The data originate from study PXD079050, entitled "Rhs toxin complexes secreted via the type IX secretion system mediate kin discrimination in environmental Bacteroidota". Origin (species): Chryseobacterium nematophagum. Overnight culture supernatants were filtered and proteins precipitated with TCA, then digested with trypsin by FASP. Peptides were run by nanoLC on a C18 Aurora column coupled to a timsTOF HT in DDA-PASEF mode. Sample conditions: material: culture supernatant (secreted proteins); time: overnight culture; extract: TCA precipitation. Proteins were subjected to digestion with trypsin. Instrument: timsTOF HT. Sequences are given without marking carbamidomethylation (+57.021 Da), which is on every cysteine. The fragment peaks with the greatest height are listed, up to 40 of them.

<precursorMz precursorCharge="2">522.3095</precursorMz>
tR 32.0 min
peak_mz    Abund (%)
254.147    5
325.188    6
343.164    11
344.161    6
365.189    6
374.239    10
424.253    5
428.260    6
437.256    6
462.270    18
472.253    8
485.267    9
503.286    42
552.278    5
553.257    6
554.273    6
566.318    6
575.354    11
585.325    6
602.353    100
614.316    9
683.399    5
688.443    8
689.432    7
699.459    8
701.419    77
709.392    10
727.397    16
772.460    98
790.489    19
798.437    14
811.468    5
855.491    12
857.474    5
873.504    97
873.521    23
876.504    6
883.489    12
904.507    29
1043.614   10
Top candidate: AVTAVVENLK (near certain)
PTMs: none
Theoretical neutral mass: 1042.6023 Da
Share of listed intensity explained: 66%
Backbone bonds with an ion: 6 of 9
Source protein: Chaperonin GroEL (groL, A0A3M7L5K1)
Protein's organism: Chryseobacterium nematophagum
Order taken from the database: A1-V2, N8-K10
Peak identities: 254.147: b3-H2O, 325.188: b4-H2O, 343.164: VEN internal, 374.239: y3, 424.253: b5-H2O, 437.256: y8 2+, 485.267: y4-H2O, 503.286: y4, 585.325: y5-NH3, 602.353: y5, 701.419: y6, 772.460: y7, 855.491: y8-H2O, 873.504: y8, 1043.614: precursor